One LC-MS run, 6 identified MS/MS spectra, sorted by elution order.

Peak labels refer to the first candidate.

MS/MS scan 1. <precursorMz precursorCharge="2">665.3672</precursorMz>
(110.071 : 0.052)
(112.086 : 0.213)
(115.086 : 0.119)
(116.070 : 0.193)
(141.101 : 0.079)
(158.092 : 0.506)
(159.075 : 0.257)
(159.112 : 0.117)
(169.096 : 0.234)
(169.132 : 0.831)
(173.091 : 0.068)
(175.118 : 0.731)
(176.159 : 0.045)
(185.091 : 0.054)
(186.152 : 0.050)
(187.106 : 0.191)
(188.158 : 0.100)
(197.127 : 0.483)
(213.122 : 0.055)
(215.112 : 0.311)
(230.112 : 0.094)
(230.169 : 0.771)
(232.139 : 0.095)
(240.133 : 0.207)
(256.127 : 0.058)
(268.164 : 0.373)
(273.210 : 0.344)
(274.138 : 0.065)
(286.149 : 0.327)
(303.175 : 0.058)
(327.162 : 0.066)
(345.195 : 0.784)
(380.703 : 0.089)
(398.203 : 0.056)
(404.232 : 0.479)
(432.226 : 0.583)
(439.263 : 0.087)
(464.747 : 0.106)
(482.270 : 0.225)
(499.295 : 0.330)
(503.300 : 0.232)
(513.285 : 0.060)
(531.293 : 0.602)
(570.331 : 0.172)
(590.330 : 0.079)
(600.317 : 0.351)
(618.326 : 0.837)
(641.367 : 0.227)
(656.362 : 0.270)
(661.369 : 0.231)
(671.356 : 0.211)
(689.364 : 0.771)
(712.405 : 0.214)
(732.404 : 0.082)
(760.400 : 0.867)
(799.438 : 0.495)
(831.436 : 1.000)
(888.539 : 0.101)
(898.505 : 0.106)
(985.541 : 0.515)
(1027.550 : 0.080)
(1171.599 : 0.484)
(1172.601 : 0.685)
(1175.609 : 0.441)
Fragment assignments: 175.118 (y1); 232.139 (y2); 303.175 (y3); 499.295 (y5); 570.331 (y6); 641.367 (y7); 712.405 (y8); 799.438 (y9); 898.505 (y10); 985.541 (y11); 345.195 (b1); 432.226 (b2); 531.293 (b3); 618.326 (b4); 689.364 (b5); 760.400 (b6); 831.436 (b7); 1027.550 (b9); 158.092 (y1-17); 215.112 (y2-17); 286.149 (y3-17); 482.270 (y5-17); 513.285 (b3-18); 600.317 (b4-18); 671.356 (b5-18); 404.232 (a2); 503.300 (a3); 590.330 (a4); 661.369 (a5); 732.404 (a6); 656.362 (prec-18(2+)); 141.101 (int(AP-28)); 159.075 (int(SA)); 159.112 (int(SV-28)); 169.096 (int(AP)); 169.132 (int(PV-28)); 187.106 (int(SV)); 197.127 (int(PV)); 230.112 (int(SAA)); 240.133 (int(AAP)); 256.127 (int(SVS-18)); 268.164 (int(APV)); 274.138 (int(SVS)); 112.086 (immonium R-17); 230.169 (tag ion)
Top candidate: [+229.1629]-DSVSAAAPVAGR
Conf.: confident, 99%
Residues the ladder does not order: P8-V9

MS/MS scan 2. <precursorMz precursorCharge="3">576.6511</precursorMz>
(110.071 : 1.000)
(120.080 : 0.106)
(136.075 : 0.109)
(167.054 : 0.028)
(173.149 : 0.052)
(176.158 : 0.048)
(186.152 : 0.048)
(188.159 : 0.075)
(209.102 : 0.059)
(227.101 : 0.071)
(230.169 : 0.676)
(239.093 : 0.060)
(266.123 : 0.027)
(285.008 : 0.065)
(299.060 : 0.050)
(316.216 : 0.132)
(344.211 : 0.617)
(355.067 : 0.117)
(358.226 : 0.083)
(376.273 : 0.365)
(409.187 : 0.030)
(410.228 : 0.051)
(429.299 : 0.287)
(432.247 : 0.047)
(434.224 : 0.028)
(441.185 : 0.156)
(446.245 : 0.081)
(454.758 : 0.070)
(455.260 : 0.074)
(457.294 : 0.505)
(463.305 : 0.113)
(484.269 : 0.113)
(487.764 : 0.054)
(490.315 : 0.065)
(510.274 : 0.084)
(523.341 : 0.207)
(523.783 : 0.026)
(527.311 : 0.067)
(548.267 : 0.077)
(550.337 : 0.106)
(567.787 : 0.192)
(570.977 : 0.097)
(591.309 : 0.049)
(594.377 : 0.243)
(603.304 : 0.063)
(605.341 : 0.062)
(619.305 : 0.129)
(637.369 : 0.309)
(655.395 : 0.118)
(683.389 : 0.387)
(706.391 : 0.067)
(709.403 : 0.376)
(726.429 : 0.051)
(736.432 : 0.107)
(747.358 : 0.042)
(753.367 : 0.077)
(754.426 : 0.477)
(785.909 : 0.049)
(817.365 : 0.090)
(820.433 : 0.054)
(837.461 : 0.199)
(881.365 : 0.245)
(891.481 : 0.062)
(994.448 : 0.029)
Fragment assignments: 376.273 (y1); 523.341 (y2); 594.377 (y3); 709.403 (y4); 837.461 (y5); 487.764 (y6(2+)); 344.211 (b1); 457.294 (b2); 683.389 (b4); 754.426 (b5); 891.481 (b6); 446.245 (b6(2+)); 510.274 (b7(2+)); 567.787 (b8(2+)); 603.304 (b9(2+)); 820.433 (y5-17); 410.228 (y5-18(2+)); 316.216 (a1); 429.299 (a2); 655.395 (a4); 726.429 (a5); 570.977 (prec-17(3+)); 209.102 (int(AH)); 227.101 (int(PE)); 266.123 (int(HQ)); 110.071 (immonium H); 120.080 (immonium F); 230.169 (tag ion)
Top candidate: [+229.1629]-NIPEAHQDAFK[+229.1629]
Conf.: confident, 99%
Residues the ladder does not order: P3-E4
Probable second peptide in the scan: [+229.1629]-GM[+15.9949]GGAM[+15.9949]DLVSSSK[+229.1629], charge 3, m/z 577.30; its peaks: 434.224 (b2); 463.305 (y2); 548.267 (b4); 550.337 (y3); 619.305 (b5); 637.369 (y4); 736.432 (y5); 881.365 (b7); 994.448 (b8)

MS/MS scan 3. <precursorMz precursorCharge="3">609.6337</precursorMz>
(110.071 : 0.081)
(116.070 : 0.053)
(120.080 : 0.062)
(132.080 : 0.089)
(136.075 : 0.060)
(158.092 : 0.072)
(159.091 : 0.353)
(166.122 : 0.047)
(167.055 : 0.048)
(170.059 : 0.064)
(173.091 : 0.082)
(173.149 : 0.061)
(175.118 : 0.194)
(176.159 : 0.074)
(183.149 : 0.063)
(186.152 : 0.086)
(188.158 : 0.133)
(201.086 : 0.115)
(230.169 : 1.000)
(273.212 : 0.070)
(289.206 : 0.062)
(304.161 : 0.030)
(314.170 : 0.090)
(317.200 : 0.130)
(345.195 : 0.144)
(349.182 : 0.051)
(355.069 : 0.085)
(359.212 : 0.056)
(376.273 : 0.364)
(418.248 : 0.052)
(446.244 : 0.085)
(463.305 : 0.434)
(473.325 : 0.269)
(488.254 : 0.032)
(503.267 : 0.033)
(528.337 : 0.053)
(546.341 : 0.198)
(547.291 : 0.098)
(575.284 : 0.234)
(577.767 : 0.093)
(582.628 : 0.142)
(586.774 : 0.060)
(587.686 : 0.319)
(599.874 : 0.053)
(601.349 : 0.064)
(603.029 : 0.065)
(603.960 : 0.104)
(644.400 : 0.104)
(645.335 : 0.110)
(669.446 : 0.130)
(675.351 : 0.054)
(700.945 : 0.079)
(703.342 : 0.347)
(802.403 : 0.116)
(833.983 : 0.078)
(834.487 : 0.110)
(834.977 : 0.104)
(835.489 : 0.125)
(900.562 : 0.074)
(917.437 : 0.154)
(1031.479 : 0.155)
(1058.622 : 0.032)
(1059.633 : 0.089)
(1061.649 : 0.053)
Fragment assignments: 376.273 (y1); 463.305 (y2); 345.195 (b1); 446.244 (b2); 575.284 (b3); 703.342 (b4); 802.403 (b5); 917.437 (b6); 1031.479 (b7); 546.341 (y3-64); 317.200 (a1); 418.248 (a2); 547.291 (a3); 675.351 (a4); 603.960 (prec-17(3+)); 159.091 (immonium W); 230.169 (tag ion)
Top candidate: [+229.1629]-DTEQVDNWM[+15.9949]SK[+229.1629]
Conf.: confident, 99%
Residues the ladder does not order: W8-M9

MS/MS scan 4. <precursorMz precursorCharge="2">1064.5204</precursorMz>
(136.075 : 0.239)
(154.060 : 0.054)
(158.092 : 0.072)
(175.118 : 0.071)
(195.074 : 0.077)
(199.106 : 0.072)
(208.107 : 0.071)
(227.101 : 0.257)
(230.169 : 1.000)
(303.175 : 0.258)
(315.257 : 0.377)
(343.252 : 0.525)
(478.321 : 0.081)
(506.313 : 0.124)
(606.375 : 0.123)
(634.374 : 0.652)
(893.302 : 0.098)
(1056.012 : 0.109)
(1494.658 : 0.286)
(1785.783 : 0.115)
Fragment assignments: 175.118 (y1); 303.175 (y2); 1494.658 (y12); 1785.783 (y14); 343.252 (b1); 506.313 (b2); 634.374 (b3); 158.092 (y1-17); 315.257 (a1); 478.321 (a2); 606.375 (a3); 1056.012 (prec-17(2+)); 199.106 (int(PE-28)); 227.101 (int(PE)); 136.075 (immonium Y); 230.169 (tag ion)
Top candidate: [+229.1629]-LYQPEYQEVSTEEQR
Conf.: fairly confident, 90%
Residues the ladder does not order: P4-E13

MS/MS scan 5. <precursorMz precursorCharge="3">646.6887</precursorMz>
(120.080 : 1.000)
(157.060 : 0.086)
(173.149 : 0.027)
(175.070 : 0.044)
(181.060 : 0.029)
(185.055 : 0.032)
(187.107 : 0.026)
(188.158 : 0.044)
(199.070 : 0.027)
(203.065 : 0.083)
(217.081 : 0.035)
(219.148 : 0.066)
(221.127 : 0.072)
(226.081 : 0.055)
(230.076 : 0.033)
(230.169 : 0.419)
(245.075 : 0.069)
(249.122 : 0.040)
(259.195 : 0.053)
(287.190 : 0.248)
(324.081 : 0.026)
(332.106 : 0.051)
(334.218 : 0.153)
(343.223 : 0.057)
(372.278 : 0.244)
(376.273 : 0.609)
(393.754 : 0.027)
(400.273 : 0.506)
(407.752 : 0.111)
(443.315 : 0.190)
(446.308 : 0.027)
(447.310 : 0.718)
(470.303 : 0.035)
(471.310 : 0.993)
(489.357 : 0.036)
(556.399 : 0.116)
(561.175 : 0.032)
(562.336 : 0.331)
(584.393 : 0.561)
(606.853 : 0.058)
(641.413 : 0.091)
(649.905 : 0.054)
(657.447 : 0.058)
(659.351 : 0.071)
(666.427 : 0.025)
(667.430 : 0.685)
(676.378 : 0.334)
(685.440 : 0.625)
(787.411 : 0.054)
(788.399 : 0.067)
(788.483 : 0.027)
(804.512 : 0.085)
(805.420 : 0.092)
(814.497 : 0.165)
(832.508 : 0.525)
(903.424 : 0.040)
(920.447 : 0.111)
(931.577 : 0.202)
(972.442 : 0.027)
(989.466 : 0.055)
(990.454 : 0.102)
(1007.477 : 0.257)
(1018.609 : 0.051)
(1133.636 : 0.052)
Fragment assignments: 376.273 (y1); 447.310 (y2); 562.336 (y3); 676.378 (y4); 805.420 (y5); 920.447 (y6); 1007.477 (y7); 287.190 (b1); 400.273 (b2); 471.310 (b3); 584.393 (b4); 685.440 (b5); 832.508 (b6); 931.577 (b7); 1018.609 (b8); 1133.636 (b9); 659.351 (y4-17); 787.411 (y5-18); 788.399 (y5-17); 903.424 (y6-17); 989.466 (y7-18); 990.454 (y7-17); 667.430 (b5-18); 814.497 (b6-18); 259.195 (a1); 372.278 (a2); 443.315 (a3); 556.399 (a4); 657.447 (a5); 804.512 (a6); 175.070 (int(SD-28)); 185.055 (int(SD-18)); 187.107 (int(VS)); 203.065 (int(SD)); 217.081 (int(DE-28)); 221.127 (int(TF-28)); 230.076 (int(ND)); 245.075 (int(DE)); 249.122 (int(TF)); 332.106 (int(SDE)); 120.080 (immonium F); 230.169 (tag ion)
Top candidate: [+229.1629]-GLAITFVSDENDAK[+229.1629]
Conf.: confident, 99%
Residues the ladder does not order: none

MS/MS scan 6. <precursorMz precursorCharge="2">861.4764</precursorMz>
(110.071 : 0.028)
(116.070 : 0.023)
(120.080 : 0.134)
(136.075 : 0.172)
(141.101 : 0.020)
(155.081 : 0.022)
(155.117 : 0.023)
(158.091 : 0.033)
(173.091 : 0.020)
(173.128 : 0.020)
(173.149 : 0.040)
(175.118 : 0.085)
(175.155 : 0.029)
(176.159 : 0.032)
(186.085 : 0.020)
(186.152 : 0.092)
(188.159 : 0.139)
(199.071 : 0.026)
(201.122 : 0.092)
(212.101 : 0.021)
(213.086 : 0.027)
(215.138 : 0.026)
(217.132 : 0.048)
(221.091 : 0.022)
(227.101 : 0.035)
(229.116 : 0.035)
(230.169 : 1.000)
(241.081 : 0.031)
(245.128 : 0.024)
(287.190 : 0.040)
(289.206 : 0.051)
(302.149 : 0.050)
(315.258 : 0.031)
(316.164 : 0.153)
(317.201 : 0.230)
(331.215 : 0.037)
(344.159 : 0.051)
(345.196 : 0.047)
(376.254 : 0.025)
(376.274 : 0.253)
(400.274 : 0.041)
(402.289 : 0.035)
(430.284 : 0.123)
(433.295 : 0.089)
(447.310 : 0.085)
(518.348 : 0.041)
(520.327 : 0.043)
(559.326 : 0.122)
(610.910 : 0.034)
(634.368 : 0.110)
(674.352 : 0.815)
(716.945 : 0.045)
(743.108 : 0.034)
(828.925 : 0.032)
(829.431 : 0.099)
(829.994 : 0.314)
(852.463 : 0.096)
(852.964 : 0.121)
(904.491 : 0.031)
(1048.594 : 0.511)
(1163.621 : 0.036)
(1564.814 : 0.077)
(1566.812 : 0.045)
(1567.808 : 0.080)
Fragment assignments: 376.274 (y1); 433.295 (y2); 520.327 (y3); 634.368 (y4); 1048.594 (y8); 1163.621 (y9); 317.201 (b1); 430.284 (b2); 559.326 (b3); 674.352 (b4); 289.206 (a1); 402.289 (a2); 852.463 (prec-18(2+)); 852.964 (prec-17(2+)); 213.086 (int(DP)); 217.132 (int(PF-28)); 245.128 (int(PF)); 302.149 (int(PFG)); 120.080 (immonium F); 230.169 (tag ion)
Top candidate: [+229.1629]-SLEDPFGINSGK[+229.1629]
Conf.: confident, 99%
Residues the ladder does not order: P5-I8

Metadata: Organisms in this study: Mus musculus and Rattus norvegicus. Cleavage enzyme: trypsin. Data acquired on Q Exactive HF.